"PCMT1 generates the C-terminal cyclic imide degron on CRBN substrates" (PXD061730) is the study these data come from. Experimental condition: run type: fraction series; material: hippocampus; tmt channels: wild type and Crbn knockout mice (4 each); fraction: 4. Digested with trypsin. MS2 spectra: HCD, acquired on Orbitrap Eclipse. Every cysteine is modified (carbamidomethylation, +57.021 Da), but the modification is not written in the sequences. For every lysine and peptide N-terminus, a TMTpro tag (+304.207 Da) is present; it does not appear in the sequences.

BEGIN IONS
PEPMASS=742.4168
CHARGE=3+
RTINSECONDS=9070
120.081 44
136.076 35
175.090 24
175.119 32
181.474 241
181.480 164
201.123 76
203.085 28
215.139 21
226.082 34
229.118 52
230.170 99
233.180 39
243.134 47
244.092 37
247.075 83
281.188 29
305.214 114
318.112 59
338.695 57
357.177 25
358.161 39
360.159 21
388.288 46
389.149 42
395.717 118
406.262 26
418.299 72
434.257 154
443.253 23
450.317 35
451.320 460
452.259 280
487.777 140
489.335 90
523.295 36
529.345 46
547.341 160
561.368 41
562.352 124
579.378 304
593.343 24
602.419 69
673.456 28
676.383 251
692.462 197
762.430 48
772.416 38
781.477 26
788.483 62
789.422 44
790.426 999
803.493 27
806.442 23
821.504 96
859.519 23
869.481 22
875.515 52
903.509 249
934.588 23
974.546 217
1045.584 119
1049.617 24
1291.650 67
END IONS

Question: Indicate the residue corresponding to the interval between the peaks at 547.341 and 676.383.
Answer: A difference of 129.042 is observed; it matches glutamate (E), residue mass 129.043.

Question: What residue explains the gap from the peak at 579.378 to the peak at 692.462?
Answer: Between the peaks lies a gap of 113.084, matching leucine or isoleucine (L/I), for which the residue mass is 113.084.

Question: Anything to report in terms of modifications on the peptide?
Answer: None.

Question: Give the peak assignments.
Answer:
- internal AM-CO, 175.09
- internal DL-CO, 201.12
- internal AM, 203.09
- internal LE-CO, 215.14
- internal EN-H2O, 226.08
- internal DL, 229.12
- internal LE, 243.13
- internal EN, 244.09
- internal MD, 247.08
- whole tag, 305.21
- internal AMD, 318.11
- internal LEN, 357.18
- internal DLE, 358.16
- internal MDL, 360.16
- internal AAMD, 389.15
- a1, 406.26
- b1, 434.26
- y1, 451.32
- b2, 547.34
- y2-H2O, 561.37
- y2-NH3, 562.35
- y2, 579.38
- b3, 676.38
- y3, 692.46
- a4, 762.43
- b4-H2O, 772.42
- b4, 790.43
- y4-H2O, 803.49
- y4, 821.50
- a5, 875.52
- b5, 903.51
- y5, 934.59
- b6, 974.55
- b7, 1045.58
- y6, 1049.62
- b9, 1291.65

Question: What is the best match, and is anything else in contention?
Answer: ELENLAAMDLELQK
Certainty: near certain, 99%
Alternatives: none

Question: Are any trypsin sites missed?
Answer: No site was missed.

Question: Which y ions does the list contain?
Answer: y1, y2, y3, y4, y5 and y6.